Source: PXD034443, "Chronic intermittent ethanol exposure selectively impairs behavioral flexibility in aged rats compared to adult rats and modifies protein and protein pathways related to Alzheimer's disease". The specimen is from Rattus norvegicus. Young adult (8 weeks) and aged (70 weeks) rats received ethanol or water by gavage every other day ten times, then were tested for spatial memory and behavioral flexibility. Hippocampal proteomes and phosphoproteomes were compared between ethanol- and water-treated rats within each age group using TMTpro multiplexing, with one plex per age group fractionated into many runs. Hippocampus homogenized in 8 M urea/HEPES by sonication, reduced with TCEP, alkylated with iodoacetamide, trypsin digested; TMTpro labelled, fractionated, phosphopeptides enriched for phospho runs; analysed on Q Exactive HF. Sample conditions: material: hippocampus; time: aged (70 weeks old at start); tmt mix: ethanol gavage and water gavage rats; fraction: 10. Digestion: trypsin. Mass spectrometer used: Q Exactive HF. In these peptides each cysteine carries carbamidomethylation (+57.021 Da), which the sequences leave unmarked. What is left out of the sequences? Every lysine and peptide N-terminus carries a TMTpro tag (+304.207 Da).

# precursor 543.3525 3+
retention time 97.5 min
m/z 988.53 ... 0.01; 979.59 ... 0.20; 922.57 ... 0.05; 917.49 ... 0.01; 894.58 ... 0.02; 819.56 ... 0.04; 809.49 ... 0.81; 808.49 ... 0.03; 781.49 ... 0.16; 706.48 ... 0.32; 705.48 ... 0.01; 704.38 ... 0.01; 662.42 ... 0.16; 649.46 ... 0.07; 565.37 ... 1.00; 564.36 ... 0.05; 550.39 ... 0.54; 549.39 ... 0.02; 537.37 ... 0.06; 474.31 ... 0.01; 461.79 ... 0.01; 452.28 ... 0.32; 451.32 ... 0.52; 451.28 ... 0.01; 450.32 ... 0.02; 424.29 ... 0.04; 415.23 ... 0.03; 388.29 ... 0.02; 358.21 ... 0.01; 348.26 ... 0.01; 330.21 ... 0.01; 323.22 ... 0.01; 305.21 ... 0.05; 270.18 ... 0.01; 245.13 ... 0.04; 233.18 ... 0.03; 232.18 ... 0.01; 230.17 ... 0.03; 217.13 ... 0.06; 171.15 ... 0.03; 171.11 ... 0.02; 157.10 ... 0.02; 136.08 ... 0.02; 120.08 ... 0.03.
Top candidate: FIPFIGVVK - almost certain, 99%
Mods: only the fixed ones; Molecular formula: C69[13C]14H132N12[15N]4O16; Theoretical neutral mass: 1627.0358 Da; Precursor error: -0.1 ppm; Explained intensity: 92%; Cleavages seen: 8 of 8; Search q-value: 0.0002; Source protein: Phosphofurin acidic cluster sorting protein 1 (Pacs1, O88588); Organism: Rattus norvegicus; Stretches of unproven order: none
Peak labels:
m/z 120.08: imm. F
m/z 157.10: int. GV
m/z 171.11: int. IG
m/z 217.13: int. PF-CO
m/z 245.13: int. PF
m/z 270.18: int. IGV
m/z 305.21: whole tag
m/z 358.21: int. IPF
m/z 415.23: int. PFIG
m/z 424.29: a1
m/z 451.32: y1
m/z 452.28: b1
m/z 537.37: a2
m/z 550.39: y2
m/z 565.37: b2
m/z 649.46: y3
m/z 662.42: b3
m/z 706.48: y4
m/z 781.49: a4
m/z 809.49: b4
m/z 819.56: y5
m/z 894.58: a5
m/z 922.57: b5
m/z 979.59: b6